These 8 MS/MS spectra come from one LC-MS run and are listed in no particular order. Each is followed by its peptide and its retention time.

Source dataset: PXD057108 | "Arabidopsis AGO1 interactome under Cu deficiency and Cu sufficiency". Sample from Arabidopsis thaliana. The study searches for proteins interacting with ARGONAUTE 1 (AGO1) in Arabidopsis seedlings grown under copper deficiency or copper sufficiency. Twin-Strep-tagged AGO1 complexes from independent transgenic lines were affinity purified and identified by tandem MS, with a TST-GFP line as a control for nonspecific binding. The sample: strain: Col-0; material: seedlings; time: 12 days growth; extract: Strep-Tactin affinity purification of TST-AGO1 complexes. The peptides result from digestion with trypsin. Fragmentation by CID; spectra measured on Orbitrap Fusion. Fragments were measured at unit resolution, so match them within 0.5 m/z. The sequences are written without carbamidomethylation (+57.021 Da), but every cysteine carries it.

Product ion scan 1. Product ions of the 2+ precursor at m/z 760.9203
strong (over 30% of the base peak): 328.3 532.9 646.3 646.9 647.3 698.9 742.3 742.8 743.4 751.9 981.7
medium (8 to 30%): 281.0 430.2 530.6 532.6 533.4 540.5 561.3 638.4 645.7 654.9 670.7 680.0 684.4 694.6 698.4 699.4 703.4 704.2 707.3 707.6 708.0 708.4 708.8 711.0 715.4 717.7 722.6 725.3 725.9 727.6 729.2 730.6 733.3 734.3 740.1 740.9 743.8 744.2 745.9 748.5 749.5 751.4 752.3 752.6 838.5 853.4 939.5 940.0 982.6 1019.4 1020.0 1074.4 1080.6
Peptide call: VIDLVKEYNAQTK (confidence 99%)
Assignments: b3 (328.3); y4-NH3 (430.2); b5 (540.5); y5 (561.3); y11++ (654.9); p-H2O++ (751.9); y7 (853.4); y8 (981.7); y8 iso1 (982.6); y9 (1080.6)
tR = 42.0 min

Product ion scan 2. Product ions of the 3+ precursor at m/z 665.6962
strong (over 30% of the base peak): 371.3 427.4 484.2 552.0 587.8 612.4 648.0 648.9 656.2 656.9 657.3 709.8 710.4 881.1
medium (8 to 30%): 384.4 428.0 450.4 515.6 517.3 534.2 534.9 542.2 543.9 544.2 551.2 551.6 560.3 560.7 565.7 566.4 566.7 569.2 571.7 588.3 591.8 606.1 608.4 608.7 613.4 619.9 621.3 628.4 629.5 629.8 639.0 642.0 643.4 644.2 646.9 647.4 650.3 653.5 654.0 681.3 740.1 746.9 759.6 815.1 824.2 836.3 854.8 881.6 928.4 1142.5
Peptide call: AYDQVVHDVDLQKLPVR (confidence 99%)
Assignments: y3 (371.3); y7++ (427.4); y4 (484.2); y9++ (534.2); b5-NH3 (560.3); b10++ (571.7); y15+++ (587.8); y10++ (591.8); y5 (612.4); b11++ (628.4); y12++ (709.8); y13++ (759.6); y15++ (881.1); b8 (928.4); b10 (1142.5)
tR = 47.2 min

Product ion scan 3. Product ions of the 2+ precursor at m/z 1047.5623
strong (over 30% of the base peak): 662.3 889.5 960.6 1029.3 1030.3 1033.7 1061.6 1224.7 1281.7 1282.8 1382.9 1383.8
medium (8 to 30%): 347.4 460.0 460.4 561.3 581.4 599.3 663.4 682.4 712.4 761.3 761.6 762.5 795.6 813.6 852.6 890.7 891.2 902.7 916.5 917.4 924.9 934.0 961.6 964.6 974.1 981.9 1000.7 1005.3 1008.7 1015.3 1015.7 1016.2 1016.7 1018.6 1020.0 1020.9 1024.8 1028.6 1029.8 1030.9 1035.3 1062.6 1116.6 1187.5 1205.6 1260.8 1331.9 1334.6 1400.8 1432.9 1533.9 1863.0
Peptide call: ISLVDALTGYTAQVTTLDGR (confidence 99%)
Assignments: y3 (347.4); y4 (460.4); y5 (561.3); b6-H2O (581.4); b6 (599.3); y6 (662.3); y6 iso1 (663.4); b7 (712.4); y7 (761.6); y7 iso1 (762.5); b8-H2O (795.6); b8 (813.6); b9-H2O (852.6); y8 (889.5); y8 iso1 (890.7); y17++ (891.2); y9 (960.6); y9 iso1 (961.6); b10-H2O (1015.7); b10 (1033.7); y10 (1061.6); y10 iso1 (1062.6); b12 (1205.6); y11 (1224.7); y12 (1281.7); y12 iso1 (1282.8); y13 (1382.9); y13 iso1 (1383.8); b14 (1432.9); b15 (1533.9); b18 (1863.0)
tR = 73.6 min

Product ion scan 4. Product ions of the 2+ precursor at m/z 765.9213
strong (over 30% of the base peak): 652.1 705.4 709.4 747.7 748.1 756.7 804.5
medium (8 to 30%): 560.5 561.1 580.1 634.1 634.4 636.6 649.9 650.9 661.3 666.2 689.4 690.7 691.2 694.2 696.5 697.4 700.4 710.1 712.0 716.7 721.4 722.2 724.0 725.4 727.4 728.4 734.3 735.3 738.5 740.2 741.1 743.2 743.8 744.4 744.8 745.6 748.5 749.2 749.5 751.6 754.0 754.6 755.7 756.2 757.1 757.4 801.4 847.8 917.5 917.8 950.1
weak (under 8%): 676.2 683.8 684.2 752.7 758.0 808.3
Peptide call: LEENKLVAMSQLR (confidence 99%)
Assignments: y5 (634.4); y6 (705.4); y12++ or b6-H2O (709.4); b6 (727.4); p-H2O++ (756.7); y7 (804.5); y8 (917.5)
tR = 44.3 min

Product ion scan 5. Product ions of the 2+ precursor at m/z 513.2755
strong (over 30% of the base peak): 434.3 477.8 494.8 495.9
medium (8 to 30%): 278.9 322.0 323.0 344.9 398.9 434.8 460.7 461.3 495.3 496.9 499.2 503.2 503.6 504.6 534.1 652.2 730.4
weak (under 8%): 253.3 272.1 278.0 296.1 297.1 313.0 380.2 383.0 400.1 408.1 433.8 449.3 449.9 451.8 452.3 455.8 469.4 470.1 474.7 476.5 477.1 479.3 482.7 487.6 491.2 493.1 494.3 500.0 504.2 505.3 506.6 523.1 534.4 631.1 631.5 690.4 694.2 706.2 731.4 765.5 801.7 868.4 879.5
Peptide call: SAHVQELNK (confidence 99%)
Assignments: b3 (296.1); y7++ (434.3); a5 (495.3); y4 (503.2); b5-H2O (505.3); b5 (523.1); b6 (652.2); y6 (730.4); y6 iso1 (731.4); b7 (765.5); b8 (879.5)
tR = 21.5 min

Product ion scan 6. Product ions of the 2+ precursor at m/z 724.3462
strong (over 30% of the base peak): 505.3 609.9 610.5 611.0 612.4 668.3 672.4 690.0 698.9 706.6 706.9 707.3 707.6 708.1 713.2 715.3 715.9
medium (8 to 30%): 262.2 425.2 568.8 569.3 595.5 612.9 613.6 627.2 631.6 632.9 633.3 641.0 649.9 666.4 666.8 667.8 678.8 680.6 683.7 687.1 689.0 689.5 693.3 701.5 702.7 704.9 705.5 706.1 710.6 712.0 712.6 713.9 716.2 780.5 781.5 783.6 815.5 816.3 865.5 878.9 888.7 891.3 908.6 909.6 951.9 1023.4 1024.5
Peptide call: (-17.03)-QLSLDQFQNESR (confidence 99%)
Assignments: y2 (262.2); b4 (425.2); y4 (505.3); y9++ (568.8); y10++ (612.4); y5 (633.3); b6 (668.3); p-H2O++ (715.3); y6 (780.5); b7 (815.5); y7 (908.6); y8 (1023.4)
tR = 62.2 min

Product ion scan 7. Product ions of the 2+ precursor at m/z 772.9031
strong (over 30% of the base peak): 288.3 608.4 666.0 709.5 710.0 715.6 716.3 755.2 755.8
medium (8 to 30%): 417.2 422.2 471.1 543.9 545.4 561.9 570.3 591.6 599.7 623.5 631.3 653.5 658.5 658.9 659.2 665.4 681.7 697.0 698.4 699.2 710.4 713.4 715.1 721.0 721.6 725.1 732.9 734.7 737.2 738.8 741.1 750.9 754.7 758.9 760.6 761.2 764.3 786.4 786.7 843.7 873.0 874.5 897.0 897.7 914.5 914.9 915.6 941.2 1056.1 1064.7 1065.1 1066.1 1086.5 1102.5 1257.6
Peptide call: TLDEGDQGALKEIR (confidence 98%)
Assignments: y2 (288.3); y3 (417.2); y10++ (543.9); y4 (545.4); y11++ (608.4); b6 (631.3); y5 (658.5); y12++ (666.0); p-H2O++ (764.3); y7 (786.7); y8 (914.5); y10 (1086.5); b12 (1257.6)
tR = 37.3 min

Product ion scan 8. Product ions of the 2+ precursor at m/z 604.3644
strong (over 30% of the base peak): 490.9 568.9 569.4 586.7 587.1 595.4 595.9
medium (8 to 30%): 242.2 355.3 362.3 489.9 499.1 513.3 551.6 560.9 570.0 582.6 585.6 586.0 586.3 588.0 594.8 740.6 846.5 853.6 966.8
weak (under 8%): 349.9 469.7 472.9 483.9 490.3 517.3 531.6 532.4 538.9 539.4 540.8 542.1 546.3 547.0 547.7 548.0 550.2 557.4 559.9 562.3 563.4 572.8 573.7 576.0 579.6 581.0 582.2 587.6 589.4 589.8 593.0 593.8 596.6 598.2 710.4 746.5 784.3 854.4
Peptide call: LQILQIHTNK (confidence 99%)
Assignments: b2 (242.2); b3 (355.3); y3 (362.3); y4 (499.1); p-H2O++ (595.4); y6 (740.6); b7 (846.5); y7 (853.6); y7 iso1 (854.4); y8 (966.8)
tR = 40.1 min